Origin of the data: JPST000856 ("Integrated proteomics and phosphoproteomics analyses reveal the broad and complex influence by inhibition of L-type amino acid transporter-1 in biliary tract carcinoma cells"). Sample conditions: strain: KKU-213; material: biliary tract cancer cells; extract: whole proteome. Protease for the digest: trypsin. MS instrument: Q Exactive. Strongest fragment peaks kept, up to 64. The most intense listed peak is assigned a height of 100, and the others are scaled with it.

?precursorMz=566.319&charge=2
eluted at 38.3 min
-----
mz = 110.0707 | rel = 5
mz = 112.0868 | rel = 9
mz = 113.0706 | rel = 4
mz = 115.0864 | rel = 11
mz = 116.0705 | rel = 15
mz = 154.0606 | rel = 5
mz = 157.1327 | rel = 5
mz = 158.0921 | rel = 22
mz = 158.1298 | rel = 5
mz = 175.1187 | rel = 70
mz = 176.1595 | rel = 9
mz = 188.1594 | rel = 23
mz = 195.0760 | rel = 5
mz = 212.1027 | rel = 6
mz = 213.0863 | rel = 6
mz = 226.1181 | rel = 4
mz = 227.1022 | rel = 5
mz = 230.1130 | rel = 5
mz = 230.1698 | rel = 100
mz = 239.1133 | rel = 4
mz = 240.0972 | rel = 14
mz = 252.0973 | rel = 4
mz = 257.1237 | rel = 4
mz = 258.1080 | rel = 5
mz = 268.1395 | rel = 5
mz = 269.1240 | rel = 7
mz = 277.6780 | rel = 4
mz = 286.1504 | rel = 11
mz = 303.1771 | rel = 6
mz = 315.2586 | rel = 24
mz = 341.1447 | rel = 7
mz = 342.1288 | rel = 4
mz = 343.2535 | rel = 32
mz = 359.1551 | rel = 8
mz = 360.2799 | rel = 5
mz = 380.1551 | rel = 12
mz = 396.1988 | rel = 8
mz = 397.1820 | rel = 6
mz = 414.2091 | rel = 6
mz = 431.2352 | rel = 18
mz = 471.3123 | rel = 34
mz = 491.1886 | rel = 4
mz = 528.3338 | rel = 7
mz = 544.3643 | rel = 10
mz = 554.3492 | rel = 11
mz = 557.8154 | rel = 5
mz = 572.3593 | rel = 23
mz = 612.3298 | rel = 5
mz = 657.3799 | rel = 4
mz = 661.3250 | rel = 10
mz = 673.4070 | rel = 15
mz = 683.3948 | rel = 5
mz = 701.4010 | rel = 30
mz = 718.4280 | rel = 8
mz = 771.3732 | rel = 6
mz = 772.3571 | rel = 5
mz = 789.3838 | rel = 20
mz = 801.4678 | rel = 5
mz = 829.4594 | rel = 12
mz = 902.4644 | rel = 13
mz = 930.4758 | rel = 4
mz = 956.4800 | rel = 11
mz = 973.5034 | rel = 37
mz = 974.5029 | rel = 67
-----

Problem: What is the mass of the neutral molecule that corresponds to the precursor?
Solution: 1130.623 Da = 2 × (m/z − 1.00728).

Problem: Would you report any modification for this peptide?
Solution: Yes. On the peptide: a TMT 6/10/11-plex tag on the N-terminus.

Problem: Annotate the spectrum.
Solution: cleaved tag 230.1698, y_1 175.1187, b_2 471.3123, b_1 343.2535, b_4 701.4010, a_1 315.2586, b_3 572.3593, y_1-NH3 158.0921, y_6 789.3838, y_3 431.2352, a_4 673.4070, internal EQ-H2O 240.0972, b_5 829.4594, y_2-NH3 286.1504, b_3-H2O 554.3492, a_3 544.3643, y_5 661.3250, R-NH3 immonium 112.0868, internal QTE 359.1551, internal QTE-H2O 341.1447, internal QT-H2O 212.1027, y_2 303.1771, y_3-NH3 414.2091, y_6-H2O 771.3732, internal EQ 258.1080, internal QT 230.1130, y_6-NH3 772.3571, b_4-H2O 683.3948, a_5 801.4678, internal QQ 257.1237

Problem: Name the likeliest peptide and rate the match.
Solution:
* [+229.1629]-IQTEQQR [0.99]

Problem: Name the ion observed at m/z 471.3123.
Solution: Identity of m/z 471.3123: b_2 - the first 2 residues (IQ), charge 1+.

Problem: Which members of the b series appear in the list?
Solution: b1, b2, b3, b4 and b5.

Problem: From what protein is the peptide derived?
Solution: Actin filament-associated protein 1-like 2 (AFAP1L2, Q8N4X5), residues 615 to 621.